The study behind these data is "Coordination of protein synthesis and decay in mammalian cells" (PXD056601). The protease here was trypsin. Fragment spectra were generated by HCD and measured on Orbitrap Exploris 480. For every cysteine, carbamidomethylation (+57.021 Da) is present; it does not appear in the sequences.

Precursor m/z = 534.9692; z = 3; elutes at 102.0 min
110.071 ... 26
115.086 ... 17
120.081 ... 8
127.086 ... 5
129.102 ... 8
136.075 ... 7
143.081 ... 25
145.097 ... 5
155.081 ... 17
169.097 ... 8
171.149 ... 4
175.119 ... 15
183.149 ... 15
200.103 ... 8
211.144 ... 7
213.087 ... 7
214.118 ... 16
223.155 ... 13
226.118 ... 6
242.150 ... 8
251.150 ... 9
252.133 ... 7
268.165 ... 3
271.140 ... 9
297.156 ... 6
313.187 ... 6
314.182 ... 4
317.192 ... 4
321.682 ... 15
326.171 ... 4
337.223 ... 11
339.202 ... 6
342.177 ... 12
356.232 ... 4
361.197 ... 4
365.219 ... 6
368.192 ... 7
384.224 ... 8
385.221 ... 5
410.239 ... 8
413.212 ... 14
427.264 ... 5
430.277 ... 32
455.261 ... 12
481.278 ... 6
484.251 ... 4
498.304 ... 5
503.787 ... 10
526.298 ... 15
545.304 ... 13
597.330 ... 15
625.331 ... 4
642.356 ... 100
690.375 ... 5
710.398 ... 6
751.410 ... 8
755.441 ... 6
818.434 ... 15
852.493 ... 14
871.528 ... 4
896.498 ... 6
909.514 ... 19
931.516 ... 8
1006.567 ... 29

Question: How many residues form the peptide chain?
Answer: Number of residues: 18.

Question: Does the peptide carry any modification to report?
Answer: The answer is no.

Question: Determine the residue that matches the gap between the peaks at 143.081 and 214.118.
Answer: Subtraction gives 71.037, which matches the residue mass of alanine (A) (71.037).

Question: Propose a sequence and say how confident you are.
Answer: AAAAGALAPGPLPDLAAR [99%]

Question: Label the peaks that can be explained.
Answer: y6 642.356, y4 430.277, y10 1006.567, b2 143.081, y9 909.514, a2 115.086, internal PG 155.081, b3 214.118, b8 597.330, y1 175.119, y6²⁺ 321.682, b7 526.298, internal PL-CO 183.149, b6 413.212, y8 852.493, y5 545.304, b5 342.177, y9²⁺ 455.261, y10²⁺ 503.787, internal AAAG 271.140, internal AP 169.097, internal AAG 200.103, internal GAL 242.150, b10 751.410, internal PD 213.087, internal PL 211.144, internal PGP 252.133, y7 755.441, internal PGPL 365.219, internal LAPG 339.202, internal APG 226.118, internal AGAL 313.187, a6 385.221, internal PG-CO 127.086, a7 498.304, internal LPD 326.171, y3 317.192, y6-NH3 625.331, a5 314.182, internal GPL 268.165

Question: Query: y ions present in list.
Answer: y1, y3, y4, y5, y6, y7, y8, y9 and y10.

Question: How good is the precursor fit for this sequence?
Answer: Calc. m/z 534.9703, error -2.0 ppm.